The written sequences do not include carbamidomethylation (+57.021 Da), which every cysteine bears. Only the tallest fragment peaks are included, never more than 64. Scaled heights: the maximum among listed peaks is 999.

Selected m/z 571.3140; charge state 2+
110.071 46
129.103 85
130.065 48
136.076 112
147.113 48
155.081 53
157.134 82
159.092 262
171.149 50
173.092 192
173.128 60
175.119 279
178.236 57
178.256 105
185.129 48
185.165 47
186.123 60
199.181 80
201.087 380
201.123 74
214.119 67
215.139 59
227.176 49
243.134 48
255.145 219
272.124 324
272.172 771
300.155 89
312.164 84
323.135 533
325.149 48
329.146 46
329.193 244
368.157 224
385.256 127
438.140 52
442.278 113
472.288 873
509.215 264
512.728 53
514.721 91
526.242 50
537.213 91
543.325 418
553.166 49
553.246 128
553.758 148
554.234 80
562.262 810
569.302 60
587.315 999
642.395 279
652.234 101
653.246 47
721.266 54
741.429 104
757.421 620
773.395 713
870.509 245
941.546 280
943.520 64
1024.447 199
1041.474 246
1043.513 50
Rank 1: AEALDVTLPGR
Certainty: confident, 98%
Alternative assignments: -
Modifications: none | Chemical formula: C49H84N14O17 | Error: -0.4 ppm | Intensity explained: 29% | Bond coverage: 8 of 10 | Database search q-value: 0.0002 | Order not shown by the fragments: A1-E2, P9-G10
Explained peaks:
110.071 46 unassigned
129.103 85 unassigned
130.065 48 unassigned
136.076 112 unassigned
147.113 48 unassigned
155.081 53 unassigned
157.134 82 unassigned
159.092 262 unassigned
171.149 50 unassigned
173.092 192 a2
173.128 60 unassigned
175.119 279 y1
178.236 57 unassigned
178.256 105 unassigned
185.129 48 unassigned
185.165 47 unassigned
186.123 60 unassigned
199.181 80 unassigned
201.087 380 b2
201.123 74 unassigned
214.119 67 unassigned
215.139 59 unassigned
227.176 49 unassigned
243.134 48 unassigned
255.145 219 unassigned
272.124 324 b3
272.172 771 unassigned
300.155 89 int. ALD
312.164 84 y3-NH3
323.135 533 unassigned
325.149 48 unassigned
329.146 46 unassigned
329.193 244 y3
368.157 224 unassigned
385.256 127 unassigned
438.140 52 unassigned
442.278 113 y4
472.288 873 unassigned
509.215 264 unassigned
512.728 53 unassigned
514.721 91 unassigned
526.242 50 unassigned
537.213 91 unassigned
543.325 418 y5
553.166 49 unassigned
553.246 128 unassigned
553.758 148 unassigned
554.234 80 unassigned
562.262 810 unassigned
569.302 60 unassigned
587.315 999 unassigned
642.395 279 y6
652.234 101 unassigned
653.246 47 unassigned
721.266 54 unassigned
741.429 104 unassigned
757.421 620 y7
773.395 713 unassigned
870.509 245 y8
941.546 280 y9
943.520 64 unassigned
1024.447 199 unassigned
1041.474 246 unassigned
1043.513 50 unassigned

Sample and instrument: Derived from Moorella thermoacetica ATCC 39073. Experimental condition: strain: ATCC 39073. The enzyme used for digestion was trypsin. Acquisition details: instrument Orbitrap Fusion Lumos, fragmentation HCD.